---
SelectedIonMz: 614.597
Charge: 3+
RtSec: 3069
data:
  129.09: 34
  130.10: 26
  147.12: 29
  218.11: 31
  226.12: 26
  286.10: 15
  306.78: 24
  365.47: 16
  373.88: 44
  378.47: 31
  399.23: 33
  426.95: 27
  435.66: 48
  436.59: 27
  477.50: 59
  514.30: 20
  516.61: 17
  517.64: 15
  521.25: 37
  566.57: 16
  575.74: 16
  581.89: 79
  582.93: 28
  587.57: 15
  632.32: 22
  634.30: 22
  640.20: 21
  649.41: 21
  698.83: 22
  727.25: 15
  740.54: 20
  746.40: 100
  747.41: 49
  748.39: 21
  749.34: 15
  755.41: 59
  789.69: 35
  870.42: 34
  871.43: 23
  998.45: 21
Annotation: 147.12 (y1 +K); 218.11 (y2 +A); 521.25 (y5 +SSE); 649.41 (y6 +Q); 746.40 (y7 +P); 373.88 (y7^2+); 286.10 (b2 +RE); 399.23 (b3 +L); 514.30 (b4 +D); 632.32 (y6-NH3); 755.41 (b7-H3PO4); 378.47 (b7-H3PO4^2+); 435.66 (b8-H3PO4^2+); 998.45 (b9-H3PO4); 129.09 (a1 or y1-H2O); 581.89 (precursor-H3PO4^3+); 747.41 (y7 iso1)
Matches:
  RELDS[Phospho]GDDQPQSSEAK	firm, 99%
Modified residues: phosphorylation on S5 | Backbone bonds with an ion: 8 of 15 | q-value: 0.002 | From protein: Pre-mRNA-splicing helicase BRR2 (BRR2, P32639) | Position in protein: 399-414 | Observed mass: 1840.769 Da | Stretches of unproven order: R1-E2, S5-Q9, S12-E14

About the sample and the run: The sample material stems from Saccharomyces cerevisiae. Protease for the digest: trypsin. Tandem mass spectra were obtained on Orbitrap Fusion Lumos. Fragment masses are of low resolution, good to about 0.5 m/z.